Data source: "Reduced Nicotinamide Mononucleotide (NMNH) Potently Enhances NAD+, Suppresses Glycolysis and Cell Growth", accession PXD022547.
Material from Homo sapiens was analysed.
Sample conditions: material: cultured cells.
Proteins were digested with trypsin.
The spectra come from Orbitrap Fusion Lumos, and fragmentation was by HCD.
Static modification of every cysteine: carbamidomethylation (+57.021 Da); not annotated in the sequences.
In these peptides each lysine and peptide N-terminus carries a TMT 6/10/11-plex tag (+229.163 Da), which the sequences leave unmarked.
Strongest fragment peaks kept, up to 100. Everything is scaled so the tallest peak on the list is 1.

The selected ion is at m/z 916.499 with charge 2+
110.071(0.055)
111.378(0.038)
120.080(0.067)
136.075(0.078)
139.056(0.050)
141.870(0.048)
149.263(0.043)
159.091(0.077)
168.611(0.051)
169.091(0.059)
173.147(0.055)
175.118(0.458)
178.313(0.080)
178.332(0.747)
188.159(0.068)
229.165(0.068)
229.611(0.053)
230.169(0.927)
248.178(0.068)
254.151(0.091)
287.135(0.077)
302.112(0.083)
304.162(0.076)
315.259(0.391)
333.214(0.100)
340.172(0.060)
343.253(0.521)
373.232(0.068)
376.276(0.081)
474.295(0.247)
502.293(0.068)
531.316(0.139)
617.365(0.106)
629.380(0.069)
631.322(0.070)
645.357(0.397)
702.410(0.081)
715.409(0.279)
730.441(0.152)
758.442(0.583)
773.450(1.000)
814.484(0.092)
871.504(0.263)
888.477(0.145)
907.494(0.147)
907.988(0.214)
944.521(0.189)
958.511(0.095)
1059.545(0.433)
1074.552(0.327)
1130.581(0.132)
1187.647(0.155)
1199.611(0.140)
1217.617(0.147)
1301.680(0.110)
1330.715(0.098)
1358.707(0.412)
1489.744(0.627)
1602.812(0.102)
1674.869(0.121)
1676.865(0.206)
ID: IMGNIWDASLVVER
Reliability: 0.99
Modifications: only the fixed ones
Molecular formula: C79[13C]4H135N20[15N]O23S
Share of listed intensity explained: 71%
Precursor neutral mass: 1830.983 Da
Peak labels:
175.118  y1+
304.162  y2+
502.293  y4+
702.410  y6+
773.450  y7+
888.477  y8+
1074.552  y9+
1187.647  y10+
1301.680  y11+
1358.707  y12+
1489.744  y13+
343.253  b1+
474.295  b2+
531.316  b3+
645.357  b4+
758.442  b5+
944.521  b6+
1059.545  b7+
1130.581  b8+
1217.617  b9+
1330.715  b10+
287.135  y2-NH3+
1199.611  b9-H2O+
315.259  a1+
617.365  a4+
907.494  precursor-H2O++
907.988  precursor-NH3++
302.112  int(WD)
159.091  immonium W
230.169  whole tag